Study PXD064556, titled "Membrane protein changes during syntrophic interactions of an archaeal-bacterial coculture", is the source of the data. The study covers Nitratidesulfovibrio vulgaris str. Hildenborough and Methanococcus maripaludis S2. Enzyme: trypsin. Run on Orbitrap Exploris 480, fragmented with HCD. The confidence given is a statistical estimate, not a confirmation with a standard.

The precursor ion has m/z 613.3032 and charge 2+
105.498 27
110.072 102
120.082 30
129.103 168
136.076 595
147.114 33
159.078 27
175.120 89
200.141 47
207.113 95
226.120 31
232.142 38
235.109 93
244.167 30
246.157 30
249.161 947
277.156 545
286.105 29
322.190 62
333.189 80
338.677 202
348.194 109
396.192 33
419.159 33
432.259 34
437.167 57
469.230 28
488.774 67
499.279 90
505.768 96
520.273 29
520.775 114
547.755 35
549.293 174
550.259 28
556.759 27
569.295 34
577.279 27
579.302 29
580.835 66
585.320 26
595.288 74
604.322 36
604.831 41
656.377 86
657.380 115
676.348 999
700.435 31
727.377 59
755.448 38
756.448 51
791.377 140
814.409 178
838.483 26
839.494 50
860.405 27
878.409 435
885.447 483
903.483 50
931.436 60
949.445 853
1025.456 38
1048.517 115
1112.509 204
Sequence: IYASDPM[+15.9949]VTGR
Confidence: confident, 99%
PTMs: oxidation on M7 | Precursor mass error: +8.9 ppm | Share of listed intensity explained: 76% | From protein: Carbon monoxide-induced hydrogenase CooH, putative (DVU_2291, Q729Q8) | Species: Nitratidesulfovibrio vulgaris | Order not shown by the fragments: P6-M7
Fragment assignments: y6 676.348 | a2 249.161 | y9 949.445 | immonium Y 136.076 | b2 277.156 | y9-CH4SO 885.447 | y8 878.409 | y10 1112.509 | y6²⁺ 338.677 | y8-CH4SO 814.409 | y7 791.377 | y10-CH4SO 1048.517 | b3 348.194 | internal YA-CO 207.113 | internal YA 235.109 | y1 175.120 | y3 333.189 | y9-H2O 931.436 | y7-CH4SO 727.377 | internal YASD 437.167 | y2 232.142 | y10-H2O²⁺ 547.755 | y4 432.259 | y7²⁺ 396.192 | b5 550.259 | internal AS 159.078 | y10²⁺ 556.759 | y8-H2O 860.405